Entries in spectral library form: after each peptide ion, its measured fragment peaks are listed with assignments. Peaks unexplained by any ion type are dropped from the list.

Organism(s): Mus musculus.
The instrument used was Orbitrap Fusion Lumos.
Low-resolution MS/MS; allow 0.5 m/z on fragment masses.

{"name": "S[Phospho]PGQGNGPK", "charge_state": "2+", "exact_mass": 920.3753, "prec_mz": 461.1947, "peakList": [[129.09, 0.723, "y1-H2O"], [147.07, 0.702, "y1"], [224.08, 1.000, "b3-H3PO4"], [244.18, 0.413, "y2"], [301.09, 0.329, "y3"], [377.82, 0.242, "y8^2"], [412.42, 0.349, "precursor-H3PO4^2"], [472.28, 0.244, "y5"], [600.29, 0.430, "y6"], [657.41, 0.276, "y7"]]}
Match probability: 0.99